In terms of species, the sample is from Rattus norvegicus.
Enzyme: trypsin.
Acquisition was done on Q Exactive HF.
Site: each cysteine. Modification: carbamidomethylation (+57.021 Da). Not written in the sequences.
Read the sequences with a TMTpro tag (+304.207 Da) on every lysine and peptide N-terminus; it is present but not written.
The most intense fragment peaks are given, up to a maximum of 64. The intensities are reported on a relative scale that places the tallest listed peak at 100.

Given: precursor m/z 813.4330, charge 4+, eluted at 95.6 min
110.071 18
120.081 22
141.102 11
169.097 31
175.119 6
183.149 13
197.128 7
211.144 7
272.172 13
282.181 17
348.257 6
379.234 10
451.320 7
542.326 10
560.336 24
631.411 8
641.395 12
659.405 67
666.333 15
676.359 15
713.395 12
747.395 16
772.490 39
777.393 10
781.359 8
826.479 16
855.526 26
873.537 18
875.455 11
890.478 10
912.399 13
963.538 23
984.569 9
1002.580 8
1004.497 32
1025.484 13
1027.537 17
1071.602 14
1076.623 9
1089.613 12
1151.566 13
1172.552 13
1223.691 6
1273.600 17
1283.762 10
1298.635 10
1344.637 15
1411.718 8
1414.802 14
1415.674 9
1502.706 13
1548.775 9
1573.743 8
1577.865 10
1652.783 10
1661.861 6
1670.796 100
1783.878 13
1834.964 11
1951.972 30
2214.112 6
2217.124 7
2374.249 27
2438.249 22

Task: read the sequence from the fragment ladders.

From precursor m/z 813.4330 and charge 4+, the neutral mass comes to 3249.703 Da.

Reading from the C-terminal end, the y series starts at water plus a proton (19.018):
y1 175.119: +156.101 = R
y2 272.172: +97.053 = P
y 666.333: +394.161 = an unassigned stretch
y 781.359: +115.026 = D
y 912.399: +131.040 = M
y 1025.484: +113.085 = L/I
y 1172.552: +147.068 = F
y 1273.600: +101.048 = T
y 1344.637: +71.037 = A
y 1415.674: +71.037 = A
y 1502.706: +87.032 = S
y 1573.743: +71.037 = A
y 1670.796: +97.053 = P
y 1783.878: +113.082 = L/I
y 1951.972: +168.094 = a mass that would fit A + P
Difference between MH+ and the last y ion: 1298.74 = an unassigned stretch

b series read N-terminus first; origin at a proton (1.007):
b 560.336: +559.329 = an unassigned stretch
b 659.405: +99.069 = V
b 772.490: +113.085 = L/I
b 873.537: +101.047 = T
b 1002.580: +129.043 = E
b 1089.613: +87.033 = S

b 1089.613 plus y 1951.972 differs from the neutral mass plus two protons by 210.13 = a mass that would fit L/I + P

These singly charged ions give only part of the sequence: {559.329}VLTES{210.13}{168.094}LPASAATFLMD{394.161}PR. Mass does not tell L from I, so L stands for either.

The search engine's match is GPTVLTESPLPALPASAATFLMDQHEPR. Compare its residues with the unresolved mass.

The gap of 559.329 is [TMTpro]-GPT, calculated 559.329.
The gap of 210.13 is PL, calculated 210.137.
The gap of 168.094 is PA, calculated 168.090.
The gap of 394.161 is QHE, calculated 394.160.
The whole peptide comes to 3249.703 Da, against 3249.703 measured.

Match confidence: 99%
Assignments: 110.071 (immonium H), 120.081 (immonium F), 141.102 (int PA-CO), 169.097 (int PA), 175.119 (y1), 183.149 (int PL-CO), 211.144 (int PL), 272.172 (y2), 282.181 (int LPA), 379.234 (int PLPA), 542.326 (b3-H2O), 560.336 (b3), 631.411 (a4), 641.395 (b4-H2O), 659.405 (b4), 666.333 (y5), 772.490 (b5), 781.359 (y6), 855.526 (b6-H2O), 873.537 (b6), 912.399 (y7), 984.569 (b7-H2O), 1002.580 (b7), 1025.484 (y8), 1071.602 (b8-H2O), 1089.613 (b8), 1172.552 (y9), 1273.600 (y10), 1344.637 (y11), 1415.674 (y12), 1502.706 (y13), 1573.743 (y14), 1652.783 (y15-H2O), 1670.796 (y15), 1783.878 (y16), 1951.972 (y18)